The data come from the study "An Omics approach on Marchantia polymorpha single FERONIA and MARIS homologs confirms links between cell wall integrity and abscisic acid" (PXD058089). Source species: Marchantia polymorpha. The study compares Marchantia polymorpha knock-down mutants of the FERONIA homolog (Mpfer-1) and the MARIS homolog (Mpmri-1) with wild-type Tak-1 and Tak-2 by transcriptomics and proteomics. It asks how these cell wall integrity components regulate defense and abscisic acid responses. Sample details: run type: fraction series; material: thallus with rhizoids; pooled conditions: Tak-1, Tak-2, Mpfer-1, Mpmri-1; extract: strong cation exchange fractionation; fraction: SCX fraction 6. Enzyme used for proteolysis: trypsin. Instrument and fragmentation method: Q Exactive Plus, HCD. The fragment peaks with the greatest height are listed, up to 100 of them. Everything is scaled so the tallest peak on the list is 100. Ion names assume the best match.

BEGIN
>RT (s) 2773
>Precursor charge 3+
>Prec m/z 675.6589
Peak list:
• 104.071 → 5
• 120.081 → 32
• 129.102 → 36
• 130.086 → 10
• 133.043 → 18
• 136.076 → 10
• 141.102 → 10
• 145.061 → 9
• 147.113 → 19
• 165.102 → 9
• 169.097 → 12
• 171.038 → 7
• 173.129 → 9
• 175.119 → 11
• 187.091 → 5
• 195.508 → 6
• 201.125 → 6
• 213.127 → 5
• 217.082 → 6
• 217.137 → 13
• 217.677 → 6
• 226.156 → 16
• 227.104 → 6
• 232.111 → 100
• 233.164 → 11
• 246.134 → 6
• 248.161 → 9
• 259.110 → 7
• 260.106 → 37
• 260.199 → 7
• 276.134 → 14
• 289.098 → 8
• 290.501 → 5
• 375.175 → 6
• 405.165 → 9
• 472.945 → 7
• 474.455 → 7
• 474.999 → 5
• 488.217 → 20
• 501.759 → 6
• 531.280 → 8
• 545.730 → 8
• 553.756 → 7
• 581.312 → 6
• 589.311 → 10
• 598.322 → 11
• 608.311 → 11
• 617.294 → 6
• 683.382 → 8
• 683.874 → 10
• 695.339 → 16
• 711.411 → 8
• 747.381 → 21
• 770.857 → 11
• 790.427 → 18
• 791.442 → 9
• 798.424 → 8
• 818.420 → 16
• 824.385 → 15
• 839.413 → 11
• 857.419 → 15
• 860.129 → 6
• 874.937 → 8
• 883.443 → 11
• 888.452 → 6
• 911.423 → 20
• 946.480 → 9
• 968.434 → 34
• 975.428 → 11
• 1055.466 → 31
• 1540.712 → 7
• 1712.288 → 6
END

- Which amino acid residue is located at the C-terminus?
  Residue: lysine (K).

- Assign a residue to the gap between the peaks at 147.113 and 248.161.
  Observed 101.048, residue mass 101.048, matched to threonine (T).

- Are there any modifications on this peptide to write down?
  Yes, the peptide bears carbamidomethylation on C1 and carbamidomethylation on C16.

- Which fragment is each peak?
  147.113 [y1]; 248.161 [y2]; 608.311 [y5]; 695.339 [y6]; 824.385 [y7]; 911.423 [y8]; 968.434 [y9]; 1055.466 [y10]; 1540.712 [y15]; 770.857 [y15++]; 883.443 [y17++]; 260.106 [b2]; 857.419 [b8]; 129.102 [y1-H2O]; 130.086 [y1-NH3]; 874.937 [y17-NH3++]; 839.413 [b8-H2O]; 133.043 [a1]; 232.111 [a2]; 145.061 [SG internal]; 173.129 [SL-CO internal]; 201.125 [SL internal]; 217.082 [SE internal]; 226.156 [PK internal]; 598.322 [PKPSTS internal]

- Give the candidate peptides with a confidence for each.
  1. C(+57.02)VPKPSTSLSGSESSC(+57.02)ITK (confident, 99%)

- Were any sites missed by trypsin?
  No missed sites.